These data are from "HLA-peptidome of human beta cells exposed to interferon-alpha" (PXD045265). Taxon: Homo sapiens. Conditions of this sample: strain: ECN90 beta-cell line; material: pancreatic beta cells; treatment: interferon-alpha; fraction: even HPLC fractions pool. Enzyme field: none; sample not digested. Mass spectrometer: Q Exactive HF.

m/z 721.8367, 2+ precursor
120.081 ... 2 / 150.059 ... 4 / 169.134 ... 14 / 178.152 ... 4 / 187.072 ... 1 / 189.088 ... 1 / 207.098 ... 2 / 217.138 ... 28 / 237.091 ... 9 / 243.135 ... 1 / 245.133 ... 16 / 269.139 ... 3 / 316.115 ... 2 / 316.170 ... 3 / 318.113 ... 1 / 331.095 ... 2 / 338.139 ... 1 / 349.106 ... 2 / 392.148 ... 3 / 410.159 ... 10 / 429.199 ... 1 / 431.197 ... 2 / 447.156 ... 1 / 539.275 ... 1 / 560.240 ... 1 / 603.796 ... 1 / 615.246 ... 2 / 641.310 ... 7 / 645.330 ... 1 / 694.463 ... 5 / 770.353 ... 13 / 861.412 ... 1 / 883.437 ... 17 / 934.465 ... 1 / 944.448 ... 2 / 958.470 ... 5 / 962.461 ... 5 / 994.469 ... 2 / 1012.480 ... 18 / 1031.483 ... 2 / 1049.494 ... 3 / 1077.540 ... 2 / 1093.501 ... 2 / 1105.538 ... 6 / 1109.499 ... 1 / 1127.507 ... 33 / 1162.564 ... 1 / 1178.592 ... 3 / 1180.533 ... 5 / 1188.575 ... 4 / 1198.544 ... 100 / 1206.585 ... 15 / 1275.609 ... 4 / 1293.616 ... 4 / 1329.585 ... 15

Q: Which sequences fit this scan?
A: LMADELERFTSM
Probability: 99%

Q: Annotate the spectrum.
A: {"y1": 150.059, "y2": 237.091, "y3": 338.139, "y5": 641.310, "y6": 770.353, "y7": 883.437, "y8": 1012.480, "y9": 1127.507, "y10": 1198.544, "y11": 1329.585, "b2": 245.133, "b3": 316.170, "b4": 431.197, "b5": 560.240, "b8": 958.470, "b9": 1105.538, "b10": 1206.585, "b10++": 603.796, "b11": 1293.616, "y8-H2O": 994.469, "y9-H2O": 1109.499, "y10-H2O": 1180.533, "b10-H2O": 1188.575, "b11-H2O": 1275.609, "a2": 217.138, "a9": 1077.540, "a10": 1178.592, "internal AD": 187.072, "internal TS": 189.088, "internal EL": 243.135, "internal ADE": 316.115, "internal MAD": 318.113, "internal ADEL": 429.199, "internal MADE": 447.156, "imm F": 120.081}

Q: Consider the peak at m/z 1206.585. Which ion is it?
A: m/z: 1206.585 | Ion: b10 | Description: the first 10 residues (LMADELERFT), charge 1+

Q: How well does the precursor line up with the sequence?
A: theoretical_mz=721.8363; error=+0.5 ppm.

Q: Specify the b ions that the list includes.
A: b2, b3, b4, b5, b8, b9, b10 and b11.